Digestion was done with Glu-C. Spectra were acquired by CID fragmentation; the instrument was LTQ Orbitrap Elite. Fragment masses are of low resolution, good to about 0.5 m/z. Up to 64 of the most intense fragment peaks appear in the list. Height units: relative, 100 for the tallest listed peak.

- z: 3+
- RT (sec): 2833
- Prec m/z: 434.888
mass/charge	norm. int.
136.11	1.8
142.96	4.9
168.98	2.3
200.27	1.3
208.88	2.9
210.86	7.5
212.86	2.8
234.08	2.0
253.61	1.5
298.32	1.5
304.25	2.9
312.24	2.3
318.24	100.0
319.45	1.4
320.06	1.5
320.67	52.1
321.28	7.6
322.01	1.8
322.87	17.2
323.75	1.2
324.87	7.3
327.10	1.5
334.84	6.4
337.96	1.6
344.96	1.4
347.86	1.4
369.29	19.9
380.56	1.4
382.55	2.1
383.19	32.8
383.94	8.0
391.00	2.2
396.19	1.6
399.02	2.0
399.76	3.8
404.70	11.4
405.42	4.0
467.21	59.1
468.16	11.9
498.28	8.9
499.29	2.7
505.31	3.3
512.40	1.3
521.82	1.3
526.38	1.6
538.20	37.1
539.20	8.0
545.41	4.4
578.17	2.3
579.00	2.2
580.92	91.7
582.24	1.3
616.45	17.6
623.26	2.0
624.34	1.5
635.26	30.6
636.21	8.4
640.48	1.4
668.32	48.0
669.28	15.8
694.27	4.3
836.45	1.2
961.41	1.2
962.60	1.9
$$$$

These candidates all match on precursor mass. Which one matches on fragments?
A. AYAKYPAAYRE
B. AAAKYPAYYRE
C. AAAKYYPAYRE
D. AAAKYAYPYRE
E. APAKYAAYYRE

C: AAAKYYPAYRE.

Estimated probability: 99%
Annotated peaks: [(142.96, "b2"), (304.25, "y2"), (318.24, "y5++"), (334.84, "b6++"), (383.19, "b7++"), (399.76, "y6++"), (467.21, "y3"), (468.16, "y3 isotope"), (505.31, "b5"), (538.20, "y4"), (539.20, "y4 isotope"), (545.41, "y8++"), (578.17, "b10++"), (580.92, "y9++"), (616.45, "y10++"), (635.26, "y5"), (636.21, "y5 isotope"), (668.32, "b6"), (669.28, "b6 isotope"), (961.41, "y7")]